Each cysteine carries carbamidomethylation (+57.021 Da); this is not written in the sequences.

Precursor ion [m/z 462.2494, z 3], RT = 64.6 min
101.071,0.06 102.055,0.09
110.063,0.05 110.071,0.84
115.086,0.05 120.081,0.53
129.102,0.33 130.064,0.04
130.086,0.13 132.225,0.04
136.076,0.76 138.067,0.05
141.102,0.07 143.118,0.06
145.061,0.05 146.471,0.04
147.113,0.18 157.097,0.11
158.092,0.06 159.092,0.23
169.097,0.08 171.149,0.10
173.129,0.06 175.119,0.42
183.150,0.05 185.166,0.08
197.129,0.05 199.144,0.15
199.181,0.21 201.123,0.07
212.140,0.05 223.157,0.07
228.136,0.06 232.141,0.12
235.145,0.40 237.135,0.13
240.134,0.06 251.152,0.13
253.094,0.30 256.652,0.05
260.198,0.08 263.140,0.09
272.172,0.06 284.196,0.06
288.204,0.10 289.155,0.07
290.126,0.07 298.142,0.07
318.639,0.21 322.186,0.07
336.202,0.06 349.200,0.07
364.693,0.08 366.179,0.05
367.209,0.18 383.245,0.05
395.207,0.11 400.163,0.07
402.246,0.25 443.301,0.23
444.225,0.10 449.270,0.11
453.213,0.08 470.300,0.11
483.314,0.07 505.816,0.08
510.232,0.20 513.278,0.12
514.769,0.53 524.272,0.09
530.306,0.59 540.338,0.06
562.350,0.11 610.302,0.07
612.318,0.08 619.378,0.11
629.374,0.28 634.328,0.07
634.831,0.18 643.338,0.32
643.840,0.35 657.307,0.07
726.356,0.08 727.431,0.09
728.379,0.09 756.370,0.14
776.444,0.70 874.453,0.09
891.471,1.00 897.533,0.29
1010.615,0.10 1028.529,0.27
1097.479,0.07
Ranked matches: {"VGSLHDFVQNLR": "99%"}
Elemental formula: C61H97N19O18 | Precursor mass error: +0.3 ppm | Share of listed intensity explained: 55% | Backbone bonds with an ion: 10 of 11 | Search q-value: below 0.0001 | Source protein: Suppressor of forked domain-containing protein (TGME49_230010, S8GB64) | Residues: 209-220 | Species: Toxoplasma gondii | Residues the ladder does not order: S3-L4
What each peak is:
891.471,y7
110.071,Imm-H
776.444,y6
530.306,y4
120.081,Imm-F
514.769,y8++
175.119,y1
643.840,y11++ isotope
129.102,a2
643.338,y11++
253.094,internal HD
629.374,y5
1028.529,y8
402.246,y3
634.831,y11-NH3++
756.370,b7
251.152,internal LH
513.278,y4-NH3
157.097,b2
395.207,internal GSLH
288.204,y2
728.379,a7
453.213,internal SLHD
201.123,internal SL
634.328,y11-H2O++
400.163,internal HDF
223.157,internal LH-CO
173.129,internal SL-CO
228.136,internal VQ
158.092,y1-NH3
101.071,Imm-Q
366.179,internal LHD
145.061,internal GS

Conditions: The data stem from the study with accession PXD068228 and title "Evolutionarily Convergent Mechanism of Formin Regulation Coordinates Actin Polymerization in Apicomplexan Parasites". Source species: Toxoplasma gondii ME49. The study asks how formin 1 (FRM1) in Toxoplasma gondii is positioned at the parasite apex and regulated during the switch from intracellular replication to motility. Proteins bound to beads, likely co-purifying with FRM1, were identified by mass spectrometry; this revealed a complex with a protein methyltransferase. Digestion protease: trypsin. Instrument = Orbitrap Eclipse.